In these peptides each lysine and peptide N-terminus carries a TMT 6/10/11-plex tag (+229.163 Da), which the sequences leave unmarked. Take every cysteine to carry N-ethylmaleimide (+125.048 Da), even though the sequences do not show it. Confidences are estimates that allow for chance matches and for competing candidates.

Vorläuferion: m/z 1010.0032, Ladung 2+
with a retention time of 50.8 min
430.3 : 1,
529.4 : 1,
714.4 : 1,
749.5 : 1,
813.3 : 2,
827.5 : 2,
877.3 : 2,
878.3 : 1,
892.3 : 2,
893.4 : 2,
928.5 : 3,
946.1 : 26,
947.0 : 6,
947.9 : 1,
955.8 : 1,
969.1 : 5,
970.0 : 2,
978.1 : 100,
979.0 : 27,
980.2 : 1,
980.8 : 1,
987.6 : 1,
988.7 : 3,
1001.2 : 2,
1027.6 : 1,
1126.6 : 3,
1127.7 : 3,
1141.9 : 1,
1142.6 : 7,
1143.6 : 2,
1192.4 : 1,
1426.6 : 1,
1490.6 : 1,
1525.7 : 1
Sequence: TVVGQITVDM(+15.99)M(+15.99)YGGMR
Estimated confidence: 35%
Competing matches: TVVGQITVDMM(+15.99)YGGM(+15.99)R (confidence 30%); TVVGQITVDM(+15.99)MYGGM(+15.99)R (confidence 25%)
Same sequence; the site is what is uncertain.
Interpreted peaks (best match):
m/z 430.3: b2
m/z 714.4: b5
m/z 827.5: b6
m/z 877.3: y7
m/z 878.3: y7 isotope
m/z 928.5: b7
m/z 1027.6: b8
m/z 1142.6: b9
m/z 1143.6: b9 isotope

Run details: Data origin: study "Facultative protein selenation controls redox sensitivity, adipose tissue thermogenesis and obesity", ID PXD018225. The sample analysed here came from Mus musculus. The sample was digested using trypsin. Instrument and fragmentation method: LTQ Orbitrap Velos, CID. Low-resolution MS/MS; allow 0.5 m/z on fragment masses.